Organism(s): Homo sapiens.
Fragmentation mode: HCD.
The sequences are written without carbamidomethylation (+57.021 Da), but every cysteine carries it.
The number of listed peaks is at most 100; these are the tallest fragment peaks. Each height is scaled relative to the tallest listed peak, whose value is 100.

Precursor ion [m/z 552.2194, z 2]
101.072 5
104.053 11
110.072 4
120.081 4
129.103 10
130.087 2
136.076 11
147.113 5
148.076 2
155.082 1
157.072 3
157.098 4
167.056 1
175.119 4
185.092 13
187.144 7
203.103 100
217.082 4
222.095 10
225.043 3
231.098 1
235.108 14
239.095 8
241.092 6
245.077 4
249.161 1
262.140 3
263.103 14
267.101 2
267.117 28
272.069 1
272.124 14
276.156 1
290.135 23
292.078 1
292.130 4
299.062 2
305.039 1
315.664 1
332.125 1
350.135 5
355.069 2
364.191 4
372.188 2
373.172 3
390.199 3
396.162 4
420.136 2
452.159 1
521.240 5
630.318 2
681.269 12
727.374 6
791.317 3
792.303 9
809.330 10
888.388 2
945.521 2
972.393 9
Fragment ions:
  147.113 y1 +K
  262.140 y2 +D
  390.199 y3 +Q
  521.240 y4 +M
  681.269 y5 +C
  809.330 y6 +Q
  972.393 y7 +Y
  129.103 y1-H2O
  130.087 y1-NH3
  372.188 y3-H2O
  373.172 y3-NH3
  791.317 y6-H2O
  792.303 y6-NH3
  396.162 y6-H2O 2+
  267.117 a2
  420.136 QCM internal
  452.159 YQC internal
  101.072 imm Q
  104.053 imm M
  136.076 imm Y
Sequence: MYQCMQDK
Certainty: 0.99
Other candidates: n/a
Mods: only the fixed ones
Chemical formula: C44H70N12O15S3
Mass error: -0.3 ppm
Bonds covered: 7 of 7
Protein's organism: Homo sapiens
Measured neutral mass: 1102.424 Da